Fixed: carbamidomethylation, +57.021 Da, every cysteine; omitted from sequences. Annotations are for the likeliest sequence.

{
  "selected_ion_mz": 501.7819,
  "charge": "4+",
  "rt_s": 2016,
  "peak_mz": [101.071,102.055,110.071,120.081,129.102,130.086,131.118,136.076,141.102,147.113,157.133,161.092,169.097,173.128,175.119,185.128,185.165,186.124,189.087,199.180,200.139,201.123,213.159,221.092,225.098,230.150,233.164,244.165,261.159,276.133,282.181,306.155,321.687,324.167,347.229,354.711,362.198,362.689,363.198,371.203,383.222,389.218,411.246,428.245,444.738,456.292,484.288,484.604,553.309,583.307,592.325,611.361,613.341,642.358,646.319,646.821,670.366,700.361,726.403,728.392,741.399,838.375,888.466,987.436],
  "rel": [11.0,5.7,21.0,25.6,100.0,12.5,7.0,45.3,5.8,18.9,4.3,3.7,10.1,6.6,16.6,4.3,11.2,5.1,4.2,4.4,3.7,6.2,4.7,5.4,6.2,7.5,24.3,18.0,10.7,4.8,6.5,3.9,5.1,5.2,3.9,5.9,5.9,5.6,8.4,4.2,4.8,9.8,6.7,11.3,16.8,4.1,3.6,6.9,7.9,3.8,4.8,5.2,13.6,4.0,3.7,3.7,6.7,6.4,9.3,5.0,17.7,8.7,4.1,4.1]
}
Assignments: immonium H = 110.071, y1-H2O = 129.102, y1-NH3 = 130.086, y1 = 147.113, b2 = 230.150, y3 = 347.229, y7^2 = 428.245, y4 = 484.288, y13^3 = 484.604, b5 = 553.309, y16^3 = 592.325, y11^2 = 642.358, y5 = 670.366, y13^2 = 726.403
Rank 1: TKVSHPALLSDGKWHTVK (prob. 0.90)
Formula: C91H146N26O25
Monoisotopic mass: 2003.0952 Da
Error: +1.6 ppm
Explained intensity: 34%
Protein: Laminin subunit alpha-1 (LAMA1, P25391)
Location: 2784-2801
Protein's organism: Homo sapiens
Residues the ladder does not order: T1-K2, V3-H5, P6-A7, L8-D11, G12-K13, T16-V17

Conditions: The sample comes from Homo sapiens. Peptides were produced with trypsin as the protease. The data were collected using HCD fragmentation.